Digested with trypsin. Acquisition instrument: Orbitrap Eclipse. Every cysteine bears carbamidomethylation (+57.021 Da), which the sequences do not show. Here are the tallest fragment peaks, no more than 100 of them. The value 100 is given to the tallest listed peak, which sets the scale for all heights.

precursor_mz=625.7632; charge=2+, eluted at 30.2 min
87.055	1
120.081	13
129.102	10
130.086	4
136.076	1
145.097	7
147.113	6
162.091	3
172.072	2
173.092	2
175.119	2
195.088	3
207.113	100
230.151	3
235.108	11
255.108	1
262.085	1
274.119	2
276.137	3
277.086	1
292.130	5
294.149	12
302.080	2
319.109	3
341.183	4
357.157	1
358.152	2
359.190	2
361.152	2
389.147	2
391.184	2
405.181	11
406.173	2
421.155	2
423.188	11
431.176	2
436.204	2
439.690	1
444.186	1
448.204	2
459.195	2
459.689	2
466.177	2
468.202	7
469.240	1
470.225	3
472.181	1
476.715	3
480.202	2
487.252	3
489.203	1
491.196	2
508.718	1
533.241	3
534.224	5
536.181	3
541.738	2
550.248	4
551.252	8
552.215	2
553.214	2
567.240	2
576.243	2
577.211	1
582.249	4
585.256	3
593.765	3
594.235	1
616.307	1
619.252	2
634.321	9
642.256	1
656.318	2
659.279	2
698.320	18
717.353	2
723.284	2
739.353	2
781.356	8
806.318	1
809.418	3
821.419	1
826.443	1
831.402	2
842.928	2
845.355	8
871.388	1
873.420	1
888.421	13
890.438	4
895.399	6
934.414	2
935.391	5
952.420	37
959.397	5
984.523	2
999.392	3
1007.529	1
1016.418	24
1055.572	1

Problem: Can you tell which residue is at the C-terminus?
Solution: The residue is lysine (K).

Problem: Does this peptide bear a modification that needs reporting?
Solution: Yes, the following: oxidation on M5 and oxidation on M9.

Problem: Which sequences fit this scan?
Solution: SFGNM[Oxidation]FQEM[Oxidation]K [99%]

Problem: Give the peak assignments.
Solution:
147.113 → y1 +K
294.149 → y2 +M[Oxidation]
423.188 → y3 +E
551.252 → y4 +Q
698.320 → y5 +F
845.355 → y6 +M[Oxidation]
959.397 → y7 +N
480.202 → y7++
1016.418 → y8 +G
508.718 → y8++
582.249 → y9++ +F
235.108 → b2 +SF
292.130 → b3 +G
406.173 → b4 +N
553.214 → b5 +M[Oxidation]
129.102 → y1-H2O
130.086 → y1-NH3
230.151 → y2-CH4SO
276.137 → y2-H2O
405.181 → y3-H2O
487.252 → y4-CH4SO
533.241 → y4-H2O
534.224 → y4-NH3
634.321 → y5-CH4SO
781.356 → y6-CH4SO
895.399 → y7-CH4SO
448.204 → y7-CH4SO++
952.420 → y8-CH4SO
999.392 → y8-NH3
476.715 → y8-CH4SO++
550.248 → y9-CH4SO++
274.119 → b3-H2O
389.147 → b4-NH3
536.181 → b5-NH3
207.113 → a2
593.765 → prec-CH4SO++
172.072 → GN internal
262.085 → NM[Oxidation] internal
277.086 → EM[Oxidation] internal
319.109 → GNM[Oxidation] internal
466.177 → FGNM[Oxidation] internal
552.215 → M[Oxidation]FQE internal
87.055 → N immonium
120.081 → F immonium